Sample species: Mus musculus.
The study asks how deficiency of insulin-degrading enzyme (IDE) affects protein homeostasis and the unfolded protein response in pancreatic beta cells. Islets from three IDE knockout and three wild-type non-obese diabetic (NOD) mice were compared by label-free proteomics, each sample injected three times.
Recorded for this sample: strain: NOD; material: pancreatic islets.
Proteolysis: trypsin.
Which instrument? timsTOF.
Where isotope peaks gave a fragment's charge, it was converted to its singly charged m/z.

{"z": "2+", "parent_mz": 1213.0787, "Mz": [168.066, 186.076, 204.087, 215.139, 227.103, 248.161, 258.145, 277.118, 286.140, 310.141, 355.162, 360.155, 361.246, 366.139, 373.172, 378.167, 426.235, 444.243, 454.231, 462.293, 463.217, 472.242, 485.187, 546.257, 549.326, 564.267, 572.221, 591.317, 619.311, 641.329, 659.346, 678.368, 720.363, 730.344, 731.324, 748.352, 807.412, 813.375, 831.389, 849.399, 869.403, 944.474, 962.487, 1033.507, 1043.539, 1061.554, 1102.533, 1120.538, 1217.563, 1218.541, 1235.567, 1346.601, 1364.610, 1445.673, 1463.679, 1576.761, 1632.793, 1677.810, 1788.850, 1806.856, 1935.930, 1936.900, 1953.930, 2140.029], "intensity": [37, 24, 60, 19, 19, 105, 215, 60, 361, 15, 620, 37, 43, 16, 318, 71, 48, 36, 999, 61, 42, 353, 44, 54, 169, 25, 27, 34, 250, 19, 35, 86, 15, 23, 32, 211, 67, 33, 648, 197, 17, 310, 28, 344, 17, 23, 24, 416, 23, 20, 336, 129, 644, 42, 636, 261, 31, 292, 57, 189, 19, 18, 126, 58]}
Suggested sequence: [Carbamidomethyl]-VESVFETLVEDSPEEESTLTK
Probability: 0.65
Next best: VE[Carbamidomethyl]SVFETLVEDSPEEESTLTK [0.05]
Assignments, taking the likeliest candidate: 248.161 -> y2 | 361.246 -> y3 | 462.293 -> y4 | 549.326 -> y5 | 678.368 -> y6 | 807.412 -> y7 | 1033.507 -> y9 | 1120.538 -> y10 | 1235.567 -> y11 | 1364.610 -> y12 | 1463.679 -> y13 | 1576.761 -> y14 | 1677.810 -> y15 | 1806.856 -> y16 | 1953.930 -> y17 | 2140.029 -> y19 | 286.140 -> b2 | 373.172 -> b3 | 472.242 -> b4 | 619.311 -> b5 | 748.352 -> b6 | 849.399 -> b7 | 962.487 -> b8 | 1061.554 -> b9 | 1102.533 -> y10-H2O | 1217.563 -> y11-H2O | 1218.541 -> y11-NH3 | 1346.601 -> y12-H2O | 1445.673 -> y13-H2O | 1788.850 -> y16-H2O | 1936.900 -> y17-NH3 | 355.162 -> b3-H2O | 454.231 -> b4-H2O | 730.344 -> b6-H2O | 831.389 -> b7-H2O | 944.474 -> b8-H2O | 1043.539 -> b9-H2O | 258.145 -> a2 | 444.243 -> a4 | 591.317 -> a5 | 720.363 -> a6 | 215.139 -> int(TL) | 227.103 -> int(PE) | 277.118 -> int(FE) | 360.155 -> int(FET-H2O) | 378.167 -> int(FET) | 463.217 -> int(ESVF) | 485.187 -> int(PEEE) | 572.221 -> int(PEEES)